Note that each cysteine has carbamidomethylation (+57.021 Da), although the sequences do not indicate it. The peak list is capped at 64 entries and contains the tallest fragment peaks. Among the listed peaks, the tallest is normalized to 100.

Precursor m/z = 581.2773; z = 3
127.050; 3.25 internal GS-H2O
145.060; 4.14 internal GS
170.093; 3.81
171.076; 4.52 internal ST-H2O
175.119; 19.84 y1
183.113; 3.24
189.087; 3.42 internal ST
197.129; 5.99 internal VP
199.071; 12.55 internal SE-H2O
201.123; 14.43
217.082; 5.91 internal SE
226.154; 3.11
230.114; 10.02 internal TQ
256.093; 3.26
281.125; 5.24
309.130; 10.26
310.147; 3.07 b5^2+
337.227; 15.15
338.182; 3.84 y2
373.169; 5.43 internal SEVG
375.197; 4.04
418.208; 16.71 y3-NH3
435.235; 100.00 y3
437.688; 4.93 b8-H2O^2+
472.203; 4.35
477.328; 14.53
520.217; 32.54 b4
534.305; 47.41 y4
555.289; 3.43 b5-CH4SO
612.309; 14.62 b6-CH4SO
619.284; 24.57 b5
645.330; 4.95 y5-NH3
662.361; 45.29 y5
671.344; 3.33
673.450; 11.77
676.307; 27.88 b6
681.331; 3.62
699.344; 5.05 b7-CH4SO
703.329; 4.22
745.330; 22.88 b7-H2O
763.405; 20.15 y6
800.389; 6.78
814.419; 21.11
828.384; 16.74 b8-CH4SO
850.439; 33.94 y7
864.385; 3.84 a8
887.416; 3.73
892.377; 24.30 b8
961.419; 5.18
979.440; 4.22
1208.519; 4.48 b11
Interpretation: RM(ox)SEVGSESTQVPYR (0.99)
Modified residues: oxidation on M2
Elemental formula: C71H116N22O27S
Matched intensity: 79%
Bonds covered: 10 of 14
Order not fixed by the main ion series: R1-E4, S7-E8

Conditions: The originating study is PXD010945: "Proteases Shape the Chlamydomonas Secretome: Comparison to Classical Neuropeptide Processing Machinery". Derived from Chlamydomonas reinhardtii. Sample details: material: soluble secretome of mating gametes; extract: SDS-PAGE gel slice, tryptic digest. The proteins were cleaved with trypsin. The instrument was Orbitrap Fusion.